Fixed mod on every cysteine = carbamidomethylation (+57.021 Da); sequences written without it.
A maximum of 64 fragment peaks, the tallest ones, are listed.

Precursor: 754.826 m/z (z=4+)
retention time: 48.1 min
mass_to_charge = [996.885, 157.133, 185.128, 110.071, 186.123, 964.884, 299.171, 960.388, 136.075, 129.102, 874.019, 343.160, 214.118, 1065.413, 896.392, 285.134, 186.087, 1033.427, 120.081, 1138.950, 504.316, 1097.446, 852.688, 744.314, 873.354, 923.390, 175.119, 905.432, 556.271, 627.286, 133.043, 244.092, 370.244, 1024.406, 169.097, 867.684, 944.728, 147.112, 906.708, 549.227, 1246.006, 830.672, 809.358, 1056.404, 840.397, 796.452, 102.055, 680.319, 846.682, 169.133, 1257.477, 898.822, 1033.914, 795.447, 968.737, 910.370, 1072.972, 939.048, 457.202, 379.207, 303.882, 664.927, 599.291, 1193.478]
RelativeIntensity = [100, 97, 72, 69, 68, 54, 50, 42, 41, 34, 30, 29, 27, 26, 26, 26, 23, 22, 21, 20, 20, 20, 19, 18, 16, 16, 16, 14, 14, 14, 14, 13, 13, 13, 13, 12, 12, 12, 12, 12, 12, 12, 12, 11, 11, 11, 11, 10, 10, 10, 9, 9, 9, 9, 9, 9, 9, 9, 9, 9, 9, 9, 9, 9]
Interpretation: LANVENVFHPVECSYCHSESMM(+15.99)GFR (prob. 0.55); LANVENVFHPVECSYCHSESM(+15.99)MGFR (prob. 0.45)
These differ only in where the modification sits.
Measured neutral mass: 3015.275 Da
Annotation (top candidate): 996.885 y16(2+), 157.133 a2, 185.128 b2, 110.071 imm H, 186.123 int NV-28, 964.884 y16-64(2+), 299.171 b3, 960.388 y8, 136.075 imm Y, 343.160 int NVE, 214.118 int NV, 1065.413 y17(2+), 896.392 y8-64, 285.134 int FH, 186.087 int AN, 120.081 imm F, 1138.950 y18(2+), 1097.446 y9, 744.314 y6, 873.354 y7, 175.119 y1, 133.043 imm C(cam), 244.092 int EN, 944.728 y23(3+), 906.708 y22(3+), 549.227 y9(2+), 830.672 y20(3+), 809.358 y7-64, 1056.404 y17-18(2+), 102.055 imm E, 680.319 y6-64, 1257.477 y10, 898.822 y14(2+), 457.202 int NVEN, 379.207 y3, 664.927 y16(3+), 1193.478 y10-64

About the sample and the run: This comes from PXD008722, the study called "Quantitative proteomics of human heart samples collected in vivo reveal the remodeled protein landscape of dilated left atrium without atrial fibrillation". Species of origin: Homo sapiens. Experimental condition: material: right atrium biopsy; clinical group: mitral valve regurgitation; fraction: 3. The proteins were cleaved with trypsin. Data were collected with HCD fragmentation on Q Exactive.